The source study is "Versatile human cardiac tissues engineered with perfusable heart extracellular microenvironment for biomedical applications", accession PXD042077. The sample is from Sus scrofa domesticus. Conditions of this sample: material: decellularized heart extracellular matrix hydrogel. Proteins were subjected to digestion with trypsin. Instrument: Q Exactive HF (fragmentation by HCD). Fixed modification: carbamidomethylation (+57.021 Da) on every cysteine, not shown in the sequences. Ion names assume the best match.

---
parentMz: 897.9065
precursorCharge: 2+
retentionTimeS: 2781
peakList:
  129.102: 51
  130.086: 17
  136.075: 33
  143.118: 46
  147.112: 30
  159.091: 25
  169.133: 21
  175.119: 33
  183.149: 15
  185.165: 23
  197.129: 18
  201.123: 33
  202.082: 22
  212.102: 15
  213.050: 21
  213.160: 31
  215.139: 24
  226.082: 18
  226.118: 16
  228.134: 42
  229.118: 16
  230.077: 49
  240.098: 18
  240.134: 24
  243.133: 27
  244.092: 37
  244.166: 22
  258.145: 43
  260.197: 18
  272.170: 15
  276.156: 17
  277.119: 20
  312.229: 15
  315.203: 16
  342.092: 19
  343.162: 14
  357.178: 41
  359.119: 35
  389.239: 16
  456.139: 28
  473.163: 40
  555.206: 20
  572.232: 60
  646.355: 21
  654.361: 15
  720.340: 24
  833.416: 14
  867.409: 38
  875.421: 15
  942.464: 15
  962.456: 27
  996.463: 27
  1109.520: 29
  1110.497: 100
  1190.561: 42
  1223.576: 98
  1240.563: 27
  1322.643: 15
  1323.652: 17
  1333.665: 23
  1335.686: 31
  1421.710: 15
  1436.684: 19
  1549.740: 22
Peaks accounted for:
147.112: y1 +K
276.156: y2 +E
389.239: y3 +L
720.340: y6 +SS[+27.9949]E
867.409: y7 +F
996.463: y8 +E
1110.497: y9 +N
1223.576: y10 +I
1322.643: y11 +V
1436.684: y12 +N
230.077: b2 +DN
359.119: b3 +E
473.163: b4 +N
572.232: b5 +V
129.102: y1-H2O
130.086: y1-NH3
258.145: y2-H2O
213.050: b2-NH3
342.092: b3-NH3
456.139: b4-NH3
555.206: b5-NH3
202.082: a2
185.165: VI-CO internal
213.160: VI internal
215.139: EL-CO internal
226.082: NE-H2O internal
228.134: IN internal
243.133: EL internal
244.092: NE internal
277.119: EF internal
343.162: ENV internal
357.178: INE internal
1323.652: y11 M+1
Suggested sequence: DNENVINEFSS[+27.9949]ELEK
Chance of being right: 45%
Competing matches: DNENVINEFS[+27.9949]SELEK (45%)
The fragments leave the site open.
Precursor neutral mass: 1793.798 Da